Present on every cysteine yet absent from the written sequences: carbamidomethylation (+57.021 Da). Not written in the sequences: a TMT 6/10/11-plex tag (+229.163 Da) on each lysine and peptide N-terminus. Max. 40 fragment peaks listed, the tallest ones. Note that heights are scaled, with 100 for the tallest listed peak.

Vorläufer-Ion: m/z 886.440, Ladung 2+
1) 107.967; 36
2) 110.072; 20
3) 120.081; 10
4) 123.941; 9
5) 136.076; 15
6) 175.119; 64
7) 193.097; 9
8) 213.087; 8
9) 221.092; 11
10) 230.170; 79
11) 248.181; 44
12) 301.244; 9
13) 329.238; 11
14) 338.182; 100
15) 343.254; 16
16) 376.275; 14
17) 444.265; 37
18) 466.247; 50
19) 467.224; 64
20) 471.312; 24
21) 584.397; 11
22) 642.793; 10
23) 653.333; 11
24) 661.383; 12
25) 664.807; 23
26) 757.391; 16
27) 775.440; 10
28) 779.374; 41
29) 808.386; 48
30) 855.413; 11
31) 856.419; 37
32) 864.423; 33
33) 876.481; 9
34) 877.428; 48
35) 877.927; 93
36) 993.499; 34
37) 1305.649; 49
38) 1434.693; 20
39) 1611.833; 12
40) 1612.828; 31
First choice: VDTPDILNADEYR with a sodium ion in place of a proton (+21.982 Da); the site is not settled, probability 0.90
Marked peaks: 136.076 imm(Y) | 175.119 y(1) | 230.170 intact tag | 301.244 a(1) | 329.238 b(1) | 338.182 y(2) | 444.265 b(2) | 467.224 y(3) | 664.807 y(11)^2 | 779.374 b(5) | 877.428 parent-H2O^2 | 877.927 parent-NH3^2 | 993.499 y(8) | 1305.649 b(10) | 1434.693 b(11)

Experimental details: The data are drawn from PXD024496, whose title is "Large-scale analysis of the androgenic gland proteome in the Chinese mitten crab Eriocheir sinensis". The sample under study is from Eriocheir sinensis. Androgenic glands ground in liquid nitrogen, sonicated in lysis buffer, proteins digested; peptides likely fractionated and analysed by LC-MS/MS on a Q Exactive HF. Recorded for this sample: material: androgenic gland. Proteins were proteolysed with trypsin. Precursors were fragmented using HCD; instrument: Q Exactive HF.